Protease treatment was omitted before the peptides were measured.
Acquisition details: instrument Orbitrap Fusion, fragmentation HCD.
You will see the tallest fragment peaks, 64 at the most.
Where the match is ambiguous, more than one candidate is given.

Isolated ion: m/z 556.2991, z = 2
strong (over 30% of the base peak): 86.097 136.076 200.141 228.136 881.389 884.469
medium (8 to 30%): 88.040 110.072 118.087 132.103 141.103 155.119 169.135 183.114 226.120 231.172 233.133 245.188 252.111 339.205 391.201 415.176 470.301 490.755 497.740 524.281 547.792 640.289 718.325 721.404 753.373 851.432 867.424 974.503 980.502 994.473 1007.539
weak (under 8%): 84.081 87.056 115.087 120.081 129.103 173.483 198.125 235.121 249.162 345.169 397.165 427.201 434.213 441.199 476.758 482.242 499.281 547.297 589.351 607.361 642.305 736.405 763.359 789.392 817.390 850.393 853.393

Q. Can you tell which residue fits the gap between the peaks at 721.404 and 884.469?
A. They sit 163.065 apart, and that matches tyrosine (Y) (residue mass 163.063).

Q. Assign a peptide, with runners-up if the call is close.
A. NLYNHPQLI (prob. 99%)

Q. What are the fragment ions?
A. [(884.469, "y7"), (86.097, "imm L/I"), (200.141, "a2"), (228.136, "b2"), (136.076, "imm Y"), (226.120, "internal-PQ"), (110.072, "imm H"), (490.755, "b8 2+"), (721.404, "y6"), (470.301, "y4"), (867.424, "b7"), (132.103, "y1"), (415.176, "internal-YNH"), (980.502, "b8"), (245.188, "y2"), (547.792, "parent-NH3 2+"), (391.201, "b3"), (339.205, "internal-PQL"), (252.111, "internal-NH"), (642.305, "b5"), (547.297, "parent-H2O 2+"), (87.056, "a1"), (482.242, "b8-NH3 2+"), (607.361, "y5"), (235.121, "internal-HP"), (198.125, "internal-PQ-CO"), (499.281, "y8 2+"), (850.393, "b7-NH3"), (434.213, "b7 2+")]
Likely co-fragmented peptide: M(+15.99)LDDRAYLV/2 at m/z 556.28, with y1 118.087, y2 231.172, b6 718.325, y6 736.405, y7 851.432, b7 881.389, b8 994.473